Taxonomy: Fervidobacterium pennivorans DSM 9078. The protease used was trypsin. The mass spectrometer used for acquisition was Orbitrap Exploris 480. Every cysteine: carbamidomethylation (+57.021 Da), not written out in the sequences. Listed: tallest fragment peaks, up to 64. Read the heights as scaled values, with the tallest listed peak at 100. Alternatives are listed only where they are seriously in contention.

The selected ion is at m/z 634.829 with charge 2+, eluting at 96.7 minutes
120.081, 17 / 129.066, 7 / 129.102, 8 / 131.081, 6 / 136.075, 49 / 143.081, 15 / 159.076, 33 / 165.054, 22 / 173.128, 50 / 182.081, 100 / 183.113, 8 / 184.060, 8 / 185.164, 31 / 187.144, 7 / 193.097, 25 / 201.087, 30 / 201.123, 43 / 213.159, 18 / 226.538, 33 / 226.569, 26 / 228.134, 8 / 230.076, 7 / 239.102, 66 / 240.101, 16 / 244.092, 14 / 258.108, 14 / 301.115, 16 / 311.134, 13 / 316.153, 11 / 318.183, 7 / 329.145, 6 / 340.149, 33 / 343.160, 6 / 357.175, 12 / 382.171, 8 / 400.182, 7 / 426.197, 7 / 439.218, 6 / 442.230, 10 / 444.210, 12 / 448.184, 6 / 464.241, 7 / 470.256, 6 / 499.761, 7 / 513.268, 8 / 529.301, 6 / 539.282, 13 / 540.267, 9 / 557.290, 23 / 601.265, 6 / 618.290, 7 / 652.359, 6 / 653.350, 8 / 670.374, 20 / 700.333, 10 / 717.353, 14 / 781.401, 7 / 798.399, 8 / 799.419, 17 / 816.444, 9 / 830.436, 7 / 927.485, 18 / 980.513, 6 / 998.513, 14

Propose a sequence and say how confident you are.
1. VINDAFGIVTGY, 0.99

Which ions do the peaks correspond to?
120.081 is Imm-F, 136.075 is Imm-Y, 182.081 is y1, 185.164 is a2, 213.159 is b2, 239.102 is y2, 301.115 is NDA internal, 318.183 is FGI internal, 340.149 is y3, 343.160 is IND internal, 439.218 is y4, 442.230 is b4, 448.184 is NDAF internal, 513.268 is b5, 700.333 is b7-NH3, 717.353 is b7, 830.436 is b8

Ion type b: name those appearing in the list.
b2, b4, b5, b7 and b8.

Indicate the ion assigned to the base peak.
Assignment for m/z 182.081: y1, i.e. the last residue (Y), charge 1+.

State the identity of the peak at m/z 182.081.
That's y1 at m/z 182.081, in other words the last residue (Y), charge 1+.

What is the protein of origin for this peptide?
Glyceraldehyde-3-phosphate dehydrogenase (Ferpe_0274, H9UA72), residues 161 to 172.